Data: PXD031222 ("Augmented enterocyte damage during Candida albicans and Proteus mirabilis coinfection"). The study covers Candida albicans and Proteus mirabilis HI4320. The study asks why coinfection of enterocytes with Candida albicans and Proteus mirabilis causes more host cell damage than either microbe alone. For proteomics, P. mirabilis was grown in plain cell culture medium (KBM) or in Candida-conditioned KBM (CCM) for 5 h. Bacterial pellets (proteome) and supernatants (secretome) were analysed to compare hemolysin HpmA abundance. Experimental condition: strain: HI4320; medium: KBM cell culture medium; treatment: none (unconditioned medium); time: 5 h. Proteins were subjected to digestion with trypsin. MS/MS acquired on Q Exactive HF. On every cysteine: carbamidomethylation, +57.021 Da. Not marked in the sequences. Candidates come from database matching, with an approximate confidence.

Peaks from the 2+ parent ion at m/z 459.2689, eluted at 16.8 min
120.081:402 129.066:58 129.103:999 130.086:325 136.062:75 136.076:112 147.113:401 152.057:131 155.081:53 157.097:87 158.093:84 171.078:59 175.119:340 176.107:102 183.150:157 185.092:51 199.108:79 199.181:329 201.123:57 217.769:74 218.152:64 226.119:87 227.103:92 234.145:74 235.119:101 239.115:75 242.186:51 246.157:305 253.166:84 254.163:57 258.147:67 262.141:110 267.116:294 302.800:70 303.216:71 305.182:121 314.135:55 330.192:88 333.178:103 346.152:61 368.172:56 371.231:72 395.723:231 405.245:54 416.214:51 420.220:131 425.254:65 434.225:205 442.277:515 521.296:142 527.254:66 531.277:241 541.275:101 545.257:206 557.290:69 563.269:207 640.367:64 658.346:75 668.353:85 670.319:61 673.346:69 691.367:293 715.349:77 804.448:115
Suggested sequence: LLKETADK (near certain, 99%)
Molecular formula: C40H72N10O14; Monoisotopic mass: 916.5229 Da; Precursor error: +0.3 ppm; Explained intensity: 38%; Backbone bonds with an ion: 7 of 7; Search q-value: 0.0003; Protein match: Glutaredoxin (PMI1394, B4EWM4); Protein's organism: Proteus mirabilis; Measured neutral mass: 916.523 Da; Order taken from the database: none
Annotated peaks:
129.10  y1-H2O
147.11  y1
199.18  a2
130.09  y1-NH3
691.37  y6
563.27  y5
545.26  y5-H2O
434.23  y4
804.45  y7
262.14  y2
333.18  y3
234.15  b4-NH3^2+
371.23  internal LKE
673.35  y6-H2O
416.21  y4-H2O